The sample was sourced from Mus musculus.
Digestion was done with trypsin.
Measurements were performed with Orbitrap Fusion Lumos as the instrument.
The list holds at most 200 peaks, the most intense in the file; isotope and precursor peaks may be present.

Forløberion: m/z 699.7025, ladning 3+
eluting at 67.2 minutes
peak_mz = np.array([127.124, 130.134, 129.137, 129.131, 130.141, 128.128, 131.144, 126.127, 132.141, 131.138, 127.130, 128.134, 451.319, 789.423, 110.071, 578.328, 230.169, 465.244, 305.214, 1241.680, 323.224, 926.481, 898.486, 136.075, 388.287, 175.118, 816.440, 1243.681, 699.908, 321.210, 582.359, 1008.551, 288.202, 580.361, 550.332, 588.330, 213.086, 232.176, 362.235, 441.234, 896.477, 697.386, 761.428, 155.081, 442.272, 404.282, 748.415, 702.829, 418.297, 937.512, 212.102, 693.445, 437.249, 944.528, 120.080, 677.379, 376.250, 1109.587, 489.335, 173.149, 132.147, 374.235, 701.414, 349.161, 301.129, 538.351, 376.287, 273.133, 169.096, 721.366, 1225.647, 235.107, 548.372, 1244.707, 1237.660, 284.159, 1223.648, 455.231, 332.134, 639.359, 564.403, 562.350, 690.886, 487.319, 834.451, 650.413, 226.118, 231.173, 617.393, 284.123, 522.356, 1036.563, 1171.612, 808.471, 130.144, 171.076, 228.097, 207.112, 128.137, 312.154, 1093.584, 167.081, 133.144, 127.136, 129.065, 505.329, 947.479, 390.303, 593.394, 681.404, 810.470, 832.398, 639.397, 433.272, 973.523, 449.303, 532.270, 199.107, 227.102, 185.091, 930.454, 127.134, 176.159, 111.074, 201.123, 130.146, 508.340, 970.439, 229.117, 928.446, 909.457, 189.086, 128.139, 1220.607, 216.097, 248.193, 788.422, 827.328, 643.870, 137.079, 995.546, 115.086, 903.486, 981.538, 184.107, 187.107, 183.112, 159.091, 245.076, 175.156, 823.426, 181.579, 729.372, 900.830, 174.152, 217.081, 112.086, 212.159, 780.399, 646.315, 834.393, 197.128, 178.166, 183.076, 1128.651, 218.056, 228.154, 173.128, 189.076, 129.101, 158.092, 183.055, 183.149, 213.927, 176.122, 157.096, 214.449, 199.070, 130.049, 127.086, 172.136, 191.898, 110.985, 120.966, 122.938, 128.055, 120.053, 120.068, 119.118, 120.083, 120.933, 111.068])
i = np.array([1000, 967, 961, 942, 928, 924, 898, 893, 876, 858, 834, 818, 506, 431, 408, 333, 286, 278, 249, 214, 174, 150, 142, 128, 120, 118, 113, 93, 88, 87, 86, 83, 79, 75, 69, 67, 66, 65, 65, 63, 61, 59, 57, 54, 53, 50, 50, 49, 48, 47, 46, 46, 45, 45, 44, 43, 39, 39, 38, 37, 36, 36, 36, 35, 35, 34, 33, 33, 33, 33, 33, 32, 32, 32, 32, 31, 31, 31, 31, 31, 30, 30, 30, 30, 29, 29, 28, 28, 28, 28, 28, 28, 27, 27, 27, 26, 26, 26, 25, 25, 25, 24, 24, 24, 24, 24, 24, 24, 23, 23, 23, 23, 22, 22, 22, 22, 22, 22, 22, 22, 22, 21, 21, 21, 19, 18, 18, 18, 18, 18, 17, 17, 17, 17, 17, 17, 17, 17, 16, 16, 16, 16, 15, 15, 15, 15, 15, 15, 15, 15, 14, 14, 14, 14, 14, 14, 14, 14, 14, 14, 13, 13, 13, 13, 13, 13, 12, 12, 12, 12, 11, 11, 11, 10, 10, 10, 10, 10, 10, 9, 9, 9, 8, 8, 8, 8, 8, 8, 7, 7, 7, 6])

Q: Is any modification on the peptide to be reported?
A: Yes, a TMTpro tag on the N-terminus, carbamidomethylation on C1 and a TMTpro tag on K12.

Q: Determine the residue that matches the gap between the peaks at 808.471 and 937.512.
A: The gap is 129.041, which matches glutamate (E), residue mass 129.043.

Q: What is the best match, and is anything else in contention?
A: (+304.21)-C(+57.02)IPNHYAEDLEK(+304.21) [0.99]

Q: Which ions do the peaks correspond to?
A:
110.071	Imm-H
111.074	Imm-H isotope
126.127	reporter
127.124	reporter
127.130	reporter
127.134	reporter
127.136	reporter
128.128	reporter
128.134	reporter
128.137	reporter
128.139	reporter
129.131	reporter
129.137	reporter
130.134	reporter
130.141	reporter
130.144	reporter
130.146	reporter
131.138	reporter
131.144	reporter
132.141	reporter
132.147	reporter
133.144	reporter
136.075	Imm-Y
137.079	Imm-Y isotope
305.214	whole tag
349.161	int PNH
437.249	a1
451.319	y1
455.231	b5-NH3++
465.244	b1
550.332	a2
562.350	y2-H2O
578.328	b2
580.361	y2
693.445	y3
702.829	b9++
761.428	a4
789.423	b4
808.471	y4
898.486	a5
909.457	b5-NH3
926.481	b5
937.512	y5
1008.551	y6
1171.612	y7